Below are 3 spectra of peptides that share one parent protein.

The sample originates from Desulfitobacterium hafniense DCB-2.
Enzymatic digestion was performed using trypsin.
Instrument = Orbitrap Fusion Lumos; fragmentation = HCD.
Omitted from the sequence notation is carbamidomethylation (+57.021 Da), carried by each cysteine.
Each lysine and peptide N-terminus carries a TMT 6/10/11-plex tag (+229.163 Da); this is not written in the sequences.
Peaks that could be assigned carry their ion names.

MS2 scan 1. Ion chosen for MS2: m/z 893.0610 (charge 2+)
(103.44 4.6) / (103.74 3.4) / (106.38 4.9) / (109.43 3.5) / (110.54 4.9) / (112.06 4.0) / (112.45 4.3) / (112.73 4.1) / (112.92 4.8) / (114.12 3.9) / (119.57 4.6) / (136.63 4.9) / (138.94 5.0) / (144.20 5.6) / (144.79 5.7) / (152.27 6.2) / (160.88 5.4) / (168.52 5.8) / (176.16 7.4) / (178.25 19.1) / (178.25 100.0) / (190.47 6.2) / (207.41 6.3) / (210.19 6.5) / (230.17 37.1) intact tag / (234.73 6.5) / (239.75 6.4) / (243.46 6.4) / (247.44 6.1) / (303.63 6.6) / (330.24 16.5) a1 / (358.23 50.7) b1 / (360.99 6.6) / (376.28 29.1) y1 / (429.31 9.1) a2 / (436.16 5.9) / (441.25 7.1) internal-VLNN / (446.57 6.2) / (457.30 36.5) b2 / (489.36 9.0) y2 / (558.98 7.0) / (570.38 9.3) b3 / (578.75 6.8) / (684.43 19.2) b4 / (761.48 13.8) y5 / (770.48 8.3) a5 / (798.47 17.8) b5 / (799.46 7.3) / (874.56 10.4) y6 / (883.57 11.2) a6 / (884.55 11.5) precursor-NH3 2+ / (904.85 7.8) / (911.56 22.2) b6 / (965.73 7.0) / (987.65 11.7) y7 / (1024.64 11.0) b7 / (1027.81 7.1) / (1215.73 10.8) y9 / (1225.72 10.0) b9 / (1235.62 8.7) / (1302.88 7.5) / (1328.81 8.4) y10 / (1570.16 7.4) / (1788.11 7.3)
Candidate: QVLNNLLSNALK
Conf.: confident

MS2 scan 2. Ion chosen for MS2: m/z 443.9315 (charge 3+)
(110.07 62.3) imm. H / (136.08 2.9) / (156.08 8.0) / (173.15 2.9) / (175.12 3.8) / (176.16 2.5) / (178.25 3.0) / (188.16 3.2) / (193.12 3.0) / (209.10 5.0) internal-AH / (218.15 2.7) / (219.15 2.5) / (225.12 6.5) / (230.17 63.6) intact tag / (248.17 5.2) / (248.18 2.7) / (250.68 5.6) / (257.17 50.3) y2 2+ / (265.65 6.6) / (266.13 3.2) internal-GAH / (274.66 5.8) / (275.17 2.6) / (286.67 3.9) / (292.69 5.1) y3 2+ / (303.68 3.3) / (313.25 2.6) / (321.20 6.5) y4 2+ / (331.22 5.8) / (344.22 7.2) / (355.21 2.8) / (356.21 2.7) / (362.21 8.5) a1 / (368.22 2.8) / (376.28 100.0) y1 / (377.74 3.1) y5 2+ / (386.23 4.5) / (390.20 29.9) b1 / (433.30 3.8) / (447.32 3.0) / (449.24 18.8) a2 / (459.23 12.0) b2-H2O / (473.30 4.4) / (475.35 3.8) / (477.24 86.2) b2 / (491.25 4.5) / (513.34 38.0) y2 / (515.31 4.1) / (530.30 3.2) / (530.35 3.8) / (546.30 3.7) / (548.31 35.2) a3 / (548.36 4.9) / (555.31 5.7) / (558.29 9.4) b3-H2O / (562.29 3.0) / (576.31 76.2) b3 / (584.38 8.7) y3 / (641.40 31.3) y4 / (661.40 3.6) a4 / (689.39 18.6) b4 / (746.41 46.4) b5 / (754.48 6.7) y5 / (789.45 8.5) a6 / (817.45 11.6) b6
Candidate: CSVIGAHK
Conf.: confident

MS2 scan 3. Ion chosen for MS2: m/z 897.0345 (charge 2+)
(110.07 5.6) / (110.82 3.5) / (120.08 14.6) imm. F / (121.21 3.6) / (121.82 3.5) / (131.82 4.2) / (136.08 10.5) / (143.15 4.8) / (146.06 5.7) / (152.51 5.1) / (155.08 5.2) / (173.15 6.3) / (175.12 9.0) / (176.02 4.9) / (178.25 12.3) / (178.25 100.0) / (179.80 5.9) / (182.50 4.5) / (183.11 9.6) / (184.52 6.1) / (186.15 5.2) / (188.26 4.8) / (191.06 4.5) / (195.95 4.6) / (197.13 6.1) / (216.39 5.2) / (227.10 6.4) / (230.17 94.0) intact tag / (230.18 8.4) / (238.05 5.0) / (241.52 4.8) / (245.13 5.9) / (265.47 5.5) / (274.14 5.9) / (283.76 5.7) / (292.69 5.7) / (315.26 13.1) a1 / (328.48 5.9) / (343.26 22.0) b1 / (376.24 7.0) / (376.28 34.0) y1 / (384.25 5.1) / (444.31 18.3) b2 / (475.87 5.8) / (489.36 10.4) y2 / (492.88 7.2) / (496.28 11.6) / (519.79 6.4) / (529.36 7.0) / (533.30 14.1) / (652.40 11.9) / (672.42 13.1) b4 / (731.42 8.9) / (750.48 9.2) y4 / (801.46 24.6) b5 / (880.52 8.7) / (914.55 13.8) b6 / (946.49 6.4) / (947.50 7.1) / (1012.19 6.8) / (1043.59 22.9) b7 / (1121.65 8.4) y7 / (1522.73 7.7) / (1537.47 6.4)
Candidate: LTVEEIEFNLK
Conf.: confident

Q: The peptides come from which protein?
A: Circadian input-output histidine kinase CikA (Dhaf_4541, B8FWP4).

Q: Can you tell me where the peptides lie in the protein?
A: LTVEEIEFNLK (466-476), QVLNNLLSNALK (518-529), CSVIGAHK (844-851).

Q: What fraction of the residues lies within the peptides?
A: 31 of its 896 residues (3%).